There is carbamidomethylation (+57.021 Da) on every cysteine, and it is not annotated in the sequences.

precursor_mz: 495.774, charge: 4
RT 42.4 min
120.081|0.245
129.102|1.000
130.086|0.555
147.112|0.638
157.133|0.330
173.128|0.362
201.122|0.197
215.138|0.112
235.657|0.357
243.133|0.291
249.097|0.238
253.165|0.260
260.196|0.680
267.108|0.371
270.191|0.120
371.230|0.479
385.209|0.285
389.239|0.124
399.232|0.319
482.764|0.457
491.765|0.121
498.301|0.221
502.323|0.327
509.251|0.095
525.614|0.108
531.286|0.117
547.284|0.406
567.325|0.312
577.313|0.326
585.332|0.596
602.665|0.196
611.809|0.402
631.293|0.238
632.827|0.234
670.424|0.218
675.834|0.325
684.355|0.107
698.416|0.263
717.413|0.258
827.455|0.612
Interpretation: LREVSLEHEEQKLELK [confident, 99%]
Modified residues: none | Elemental formula: C86H146N24O29 | Intensity explained: 84% | Bond coverage: 14 of 15 | From protein: Citron Rho-interacting kinase (CIT, O14578) | Residues: 858-873 | Order taken from the database: L1-R2
Ion assignments: 129.10 is y1-18, 130.09 is y1-17, 147.11 is y1, 173.13 is internal-SL-28, 201.12 is internal-SL, 215.14 is internal-LE-28, 243.13 is internal-LE, 249.10 is internal-EH-18, 253.17 is b2-17, 260.20 is y2, 267.11 is internal-EH, 270.19 is b2, 371.23 is y3-18, 385.21 is y9^3+, 389.24 is y3, 399.23 is b3, 482.76 is b8^2+, 498.30 is b4, 502.32 is y4, 531.29 is b13^3+, 547.28 is b9^2+, 567.33 is b5-18, 577.31 is y9^2+, 585.33 is b5, 611.81 is b10^2+, 632.83 is y10-18^2+, 670.42 is a6, 675.83 is b11^2+, 698.42 is b6, 827.46 is b7

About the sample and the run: Material from Homo sapiens was analysed. Recorded for this sample: strain: SK-N-AS; material: cell lysate; treatment: anti-V5 immunoprecipitation; time: 24 h after transfection; extract: V5 immunoprecipitate eluate; method: nanoLC C18, positive mode, DDA, Q Exactive. The digestion used trypsin.